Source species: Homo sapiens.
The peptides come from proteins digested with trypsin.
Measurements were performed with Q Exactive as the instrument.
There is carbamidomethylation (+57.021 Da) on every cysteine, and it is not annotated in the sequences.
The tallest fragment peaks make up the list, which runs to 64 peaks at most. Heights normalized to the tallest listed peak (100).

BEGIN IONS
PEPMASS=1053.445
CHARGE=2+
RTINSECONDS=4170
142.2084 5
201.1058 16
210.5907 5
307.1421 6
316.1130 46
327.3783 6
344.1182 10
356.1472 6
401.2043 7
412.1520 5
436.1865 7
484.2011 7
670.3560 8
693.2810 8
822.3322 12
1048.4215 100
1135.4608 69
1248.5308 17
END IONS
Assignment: AEDIENDALSPEEQEECK - fairly high
PTMs: only the fixed ones; Backbone bonds with an ion: 8 of 17; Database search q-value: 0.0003; Protein match: E3 SUMO-protein ligase RanBP2 (RANBP2, P49792); Species: Homo sapiens; Neutral mass: 2104.875 Da; Order taken from the database: A1-D3, I4-A8, P11-E12, Q14-E15, C17-K18
Peak labels: 1048.4215 -> y(8); 1135.4608 -> y(9); 316.1130 -> b(3); 1248.5308 -> y(10); 822.3322 -> y(6); 693.2810 -> y(5); 436.1865 -> y(3); 484.2011 -> internal PEEQ; 307.1421 -> y(2)